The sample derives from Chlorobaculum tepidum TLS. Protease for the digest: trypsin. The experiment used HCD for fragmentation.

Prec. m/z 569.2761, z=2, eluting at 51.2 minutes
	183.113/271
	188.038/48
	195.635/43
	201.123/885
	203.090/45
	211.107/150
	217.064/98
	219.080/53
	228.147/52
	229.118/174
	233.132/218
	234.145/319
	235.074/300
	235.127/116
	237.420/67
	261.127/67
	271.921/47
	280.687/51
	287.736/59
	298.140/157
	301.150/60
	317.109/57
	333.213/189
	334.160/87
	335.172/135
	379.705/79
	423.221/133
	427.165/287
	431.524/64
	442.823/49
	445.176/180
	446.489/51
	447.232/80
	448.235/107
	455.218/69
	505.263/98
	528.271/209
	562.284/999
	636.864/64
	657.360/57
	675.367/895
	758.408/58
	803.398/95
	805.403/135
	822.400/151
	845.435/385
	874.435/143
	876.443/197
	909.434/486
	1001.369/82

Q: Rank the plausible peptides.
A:
- EVSM[Oxidation]LGGDVSK: confident

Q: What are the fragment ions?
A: 201.12 (a(2)); 211.11 (b(2)-H2O); 217.06 (SM[Oxidation]-H2O internal); 229.12 (b(2)); 233.13 (M[Oxidation]L-CO internal); 234.15 (y(2)); 235.07 (SM[Oxidation] internal); 261.13 (M[Oxidation]L internal); 298.14 (b(3)-H2O); 333.21 (y(3)); 423.22 (y(9)-CH4SO^2); 445.18 (b(4)-H2O); 448.24 (y(4)); 455.22 (y(9)^2); 505.26 (y(5)); 562.28 (y(6)); 657.36 (y(7)-H2O); 675.37 (y(7)); 758.41 (y(8)-CH4SO); 822.40 (y(8)); 845.44 (y(9)-CH4SO); 909.43 (y(9))

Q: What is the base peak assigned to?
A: m/z 562.284 is y(6): the last 6 residues (GGDVSK), charge 1+.